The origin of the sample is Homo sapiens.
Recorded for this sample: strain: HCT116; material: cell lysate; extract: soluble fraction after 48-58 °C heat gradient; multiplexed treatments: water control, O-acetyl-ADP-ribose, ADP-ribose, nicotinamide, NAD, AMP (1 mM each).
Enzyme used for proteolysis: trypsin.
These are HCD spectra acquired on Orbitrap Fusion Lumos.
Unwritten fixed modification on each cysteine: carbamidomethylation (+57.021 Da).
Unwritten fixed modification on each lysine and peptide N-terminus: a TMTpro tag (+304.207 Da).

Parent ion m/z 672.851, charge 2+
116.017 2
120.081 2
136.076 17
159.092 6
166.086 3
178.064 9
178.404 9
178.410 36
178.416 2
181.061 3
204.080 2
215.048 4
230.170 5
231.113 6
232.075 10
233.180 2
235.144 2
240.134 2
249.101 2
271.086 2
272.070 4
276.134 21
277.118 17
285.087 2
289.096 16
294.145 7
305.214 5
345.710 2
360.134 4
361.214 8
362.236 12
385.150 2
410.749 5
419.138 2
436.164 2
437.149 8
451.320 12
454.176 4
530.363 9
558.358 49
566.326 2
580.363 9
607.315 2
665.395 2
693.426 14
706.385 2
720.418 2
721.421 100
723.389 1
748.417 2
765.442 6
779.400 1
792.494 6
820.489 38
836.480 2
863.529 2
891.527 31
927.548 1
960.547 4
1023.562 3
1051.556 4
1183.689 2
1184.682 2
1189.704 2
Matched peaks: 166.086 is y1+, 294.145 is y2+, 454.176 is y3+, 362.236 is b1+, 558.358 is b3+, 721.421 is b4+, 820.489 is b5+, 891.527 is b6+, 1051.556 is b7+, 276.134 is y2-H2O+, 277.118 is y2-NH3+, 436.164 is y3-H2O+, 437.149 is y3-NH3+, 530.363 is a3+, 693.426 is a4+, 792.494 is a5+, 863.529 is a6+, 1023.562 is a7+, 204.080 is int. AC-CO, 232.075 is int. AC, 289.096 is int. CQ, 360.134 is int. ACQ, 120.081 is F immonium, 136.076 is Y immonium, 305.214 is intact tag
Ranking:
* GPVYVACQF, probability 99%
Chemical formula: C56[13C]7H94N12[15N]2O16S
Monoisotopic mass: 1343.6868 Da
Explained intensity: 70%
Source protein: Sodium/potassium-transporting ATPase subunit beta-3 (ATP1B3, P54709)
Position in protein: 138-146
Taxon: Homo sapiens
Neutral mass: 1343.687 Da
Specificity: one end was not made by the enzyme
Order not shown by the fragments: P2-V3